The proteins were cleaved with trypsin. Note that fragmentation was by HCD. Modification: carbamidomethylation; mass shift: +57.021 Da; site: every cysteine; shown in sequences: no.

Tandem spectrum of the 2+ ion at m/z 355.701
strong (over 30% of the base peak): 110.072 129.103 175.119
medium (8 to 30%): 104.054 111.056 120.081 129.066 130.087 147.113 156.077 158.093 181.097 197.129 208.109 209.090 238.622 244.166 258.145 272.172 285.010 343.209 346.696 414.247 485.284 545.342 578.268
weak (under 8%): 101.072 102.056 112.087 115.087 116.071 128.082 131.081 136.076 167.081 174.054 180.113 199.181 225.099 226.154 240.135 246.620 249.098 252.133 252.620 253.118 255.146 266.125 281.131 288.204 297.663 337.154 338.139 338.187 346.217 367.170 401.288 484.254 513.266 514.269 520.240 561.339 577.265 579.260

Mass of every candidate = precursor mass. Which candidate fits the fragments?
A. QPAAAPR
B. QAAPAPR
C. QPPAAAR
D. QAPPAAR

Best fit: A

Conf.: fairly high, 95%
Assignments: {"175.119": "y1", "272.172": "y2", "343.209": "y3", "414.247": "y4", "485.284": "y5", "158.093": "y1-NH3", "255.146": "y2-NH3", "208.109": "b2-H2O", "209.090": "b2-NH3", "101.072": "a1", "346.696": "prec-H2O++", "240.135": "int(PAA)", "112.087": "R-NH3 immonium"}